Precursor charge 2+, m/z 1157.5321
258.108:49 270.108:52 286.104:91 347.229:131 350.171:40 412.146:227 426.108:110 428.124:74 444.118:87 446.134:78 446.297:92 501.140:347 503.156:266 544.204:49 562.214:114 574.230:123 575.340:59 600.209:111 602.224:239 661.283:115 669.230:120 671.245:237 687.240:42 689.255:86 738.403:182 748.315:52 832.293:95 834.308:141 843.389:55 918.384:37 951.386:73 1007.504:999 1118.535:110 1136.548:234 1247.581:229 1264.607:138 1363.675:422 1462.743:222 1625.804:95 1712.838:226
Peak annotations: 347.229: y3; 446.297: y4; 575.340: y5; 738.403: y6; 1007.504: y9; 1136.548: y10; 1264.607: y11; 1363.675: y12; 1462.743: y13; 1625.804: y14; 1712.838: y15; 286.104: b3; 446.134: b4; 503.156: b5; 602.224: b6; 689.255: b7; 951.386: b9; 1118.535: y10-H2O; 1247.581: y11-NH3; 428.124: b4-H2O; 671.245: b7-H2O; 834.308: b8-H2O; 258.108: a3; 574.230: a6; 270.108: PGD internal; 350.171: VSY internal; 562.214: PGDYE internal; 661.283: PGDYEV internal
Candidate: (+26.02)-DGSC(+57.02)GVSYVVQEPGDYEVSIK, probable
Calculated mass: 2313.0471 Da | Precursor mass error: +1.1 ppm | Intensity explained: 79% | Backbone bonds with an ion: 14 of 20 | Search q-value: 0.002 | Measured neutral mass: 2313.050 Da | Order taken from the database: D1-S3, P13-D15, S19-K21

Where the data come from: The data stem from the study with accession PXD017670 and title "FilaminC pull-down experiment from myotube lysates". The study covers Homo sapiens and Mus musculus. Conditions of this sample: strain: C2 myotubes; material: myotube lysate pull-down eluate (gel band). The protease used was trypsin. Data were collected on Q Exactive. Fragments with a clear isotope pattern were recalculated as singly charged ions.